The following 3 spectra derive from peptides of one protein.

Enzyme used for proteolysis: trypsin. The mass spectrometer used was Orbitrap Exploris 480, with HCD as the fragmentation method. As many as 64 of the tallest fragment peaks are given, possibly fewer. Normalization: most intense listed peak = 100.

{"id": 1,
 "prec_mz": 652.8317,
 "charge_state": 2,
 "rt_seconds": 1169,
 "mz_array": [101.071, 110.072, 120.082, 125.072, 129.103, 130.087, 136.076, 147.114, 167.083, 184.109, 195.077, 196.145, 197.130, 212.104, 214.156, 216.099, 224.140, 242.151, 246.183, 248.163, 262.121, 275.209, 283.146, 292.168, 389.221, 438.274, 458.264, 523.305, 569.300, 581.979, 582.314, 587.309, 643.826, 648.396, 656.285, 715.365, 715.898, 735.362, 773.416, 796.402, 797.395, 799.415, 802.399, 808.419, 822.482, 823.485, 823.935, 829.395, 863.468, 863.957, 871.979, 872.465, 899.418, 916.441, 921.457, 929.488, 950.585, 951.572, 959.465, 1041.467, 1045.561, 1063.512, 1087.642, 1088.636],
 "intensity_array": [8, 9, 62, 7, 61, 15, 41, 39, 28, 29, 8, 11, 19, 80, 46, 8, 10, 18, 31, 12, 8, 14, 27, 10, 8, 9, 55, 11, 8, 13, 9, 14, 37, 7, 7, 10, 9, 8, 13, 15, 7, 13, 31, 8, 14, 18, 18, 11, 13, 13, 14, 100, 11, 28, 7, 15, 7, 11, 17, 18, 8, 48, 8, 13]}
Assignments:
- 147.114: y(1) +K
- 246.183: y(2) +V
- 458.264: y(4) +PD
- 587.309: y(5) +E
- 715.365: y(6) +Q
- 802.399: y(7) +S
- 916.441: y(8) +N
- 1063.512: y(9) +F
- 242.151: b(2) +QL
- 389.221: b(3) +F
- 129.103: y(1)-H2O
- 130.087: y(1)-NH3
- 569.300: y(5)-H2O
- 899.418: y(8)-NH3
- 224.140: b(2)-H2O
- 829.395: b(7)-H2O
- 1041.467: b(9)-H2O
- 101.071: a(1)
- 214.156: a(2)
- 643.826: parent-H2O++
- 120.082: immonium F
Plausible peptides:
#1 QLFNSQEPDVK (prob. 99%)

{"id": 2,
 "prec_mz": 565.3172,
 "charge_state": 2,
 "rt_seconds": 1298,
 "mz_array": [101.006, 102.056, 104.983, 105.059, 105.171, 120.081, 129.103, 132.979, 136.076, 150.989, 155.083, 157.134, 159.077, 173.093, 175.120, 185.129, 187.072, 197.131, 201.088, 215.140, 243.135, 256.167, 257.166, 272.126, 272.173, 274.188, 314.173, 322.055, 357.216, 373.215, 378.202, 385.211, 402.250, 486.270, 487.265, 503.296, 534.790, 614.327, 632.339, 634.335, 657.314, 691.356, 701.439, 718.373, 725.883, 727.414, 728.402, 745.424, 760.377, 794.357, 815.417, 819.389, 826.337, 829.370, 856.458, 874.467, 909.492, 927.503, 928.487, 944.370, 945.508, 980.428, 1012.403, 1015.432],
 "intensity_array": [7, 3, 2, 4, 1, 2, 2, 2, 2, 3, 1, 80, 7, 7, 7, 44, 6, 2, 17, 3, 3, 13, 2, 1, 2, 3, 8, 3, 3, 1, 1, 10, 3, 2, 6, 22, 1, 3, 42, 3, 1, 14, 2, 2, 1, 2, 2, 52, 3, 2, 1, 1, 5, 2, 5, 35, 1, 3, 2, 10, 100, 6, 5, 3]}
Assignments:
- 175.120: y(1) +R
- 274.188: y(2) +V
- 402.250: y(3) +Q
- 503.296: y(4) +T
- 632.339: y(5) +E
- 745.424: y(6) +L
- 373.215: y(6)++
- 874.467: y(7) +E
- 945.508: y(8) +A
- 185.129: b(2) +AI
- 256.167: b(3) +A
- 385.211: b(4) +E
- 257.166: y(2)-NH3
- 486.270: y(4)-NH3
- 614.327: y(5)-H2O
- 727.414: y(6)-H2O
- 728.402: y(6)-NH3
- 927.503: y(8)-H2O
- 928.487: y(8)-NH3
- 157.134: a(2)
- 357.216: a(4)
- 173.093: internal-AE-CO
- 201.088: internal-AE
- 215.140: internal-EL-CO
- 243.135: internal-EL
- 314.173: internal-IAE
- 102.056: immonium E
Plausible peptides:
#1 AIAELETQVR (prob. 99%)

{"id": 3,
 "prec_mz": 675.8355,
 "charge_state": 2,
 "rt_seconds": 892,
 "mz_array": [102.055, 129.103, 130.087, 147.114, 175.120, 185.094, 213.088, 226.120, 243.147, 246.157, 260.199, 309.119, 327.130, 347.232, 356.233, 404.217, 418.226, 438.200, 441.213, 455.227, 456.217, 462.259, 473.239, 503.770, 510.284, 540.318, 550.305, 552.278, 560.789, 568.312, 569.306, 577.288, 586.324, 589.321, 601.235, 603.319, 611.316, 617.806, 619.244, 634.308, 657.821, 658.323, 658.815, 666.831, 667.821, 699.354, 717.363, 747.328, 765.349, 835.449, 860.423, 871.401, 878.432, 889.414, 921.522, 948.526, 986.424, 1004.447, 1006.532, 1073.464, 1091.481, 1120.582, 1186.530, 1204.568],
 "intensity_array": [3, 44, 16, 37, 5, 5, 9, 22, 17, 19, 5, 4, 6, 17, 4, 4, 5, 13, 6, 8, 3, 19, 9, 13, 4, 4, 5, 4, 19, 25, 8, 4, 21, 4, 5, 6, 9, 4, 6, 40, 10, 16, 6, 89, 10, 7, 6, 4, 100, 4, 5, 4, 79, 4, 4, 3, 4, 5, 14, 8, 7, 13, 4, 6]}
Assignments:
- 147.114: y(1) +K
- 260.199: y(2) +I
- 347.232: y(3) +S
- 462.259: y(4) +D
- 577.288: y(5) +D
- 634.308: y(6) +G
- 765.349: y(7) +M
- 878.432: y(8) +I
- 1006.532: y(9) +K
- 503.770: y(9)++
- 1120.582: y(10) +N
- 560.789: y(10)++
- 611.316: y(11)++ +T
- 473.239: b(4)
- 586.324: b(5) +I
- 717.363: b(6) +M
- 889.414: b(8) +GD
- 1004.447: b(9) +D
- 1091.481: b(10) +S
- 1204.568: b(11) +I
- 129.103: y(1)-H2O
- 130.087: y(1)-NH3
- 860.423: y(8)-H2O
- 552.278: y(10)-NH3++
- 213.088: b(2)-H2O
- 327.130: b(3)-H2O
- 455.227: b(4)-H2O
- 456.217: b(4)-NH3
- 568.312: b(5)-H2O
- 699.354: b(6)-H2O
- 871.401: b(8)-H2O
- 986.424: b(9)-H2O
- 1073.464: b(10)-H2O
- 102.055: a(1)
- 666.831: parent-H2O++
- 243.147: internal-NK
- 356.233: internal-NKI
Plausible peptides:
#1 ETNKIMGDDSIK (prob. 99%)

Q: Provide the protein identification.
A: Aspartate-semialdehyde dehydrogenase (asd, A0A4P6HNH1, Solidesulfovibrio carbinolicus).

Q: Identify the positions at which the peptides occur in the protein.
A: AIAELETQVR (167-176), QLFNSQEPDVK (177-187), ETNKIMGDDSIK (219-230).

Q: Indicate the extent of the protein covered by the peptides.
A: 33 of 341 residues (10%).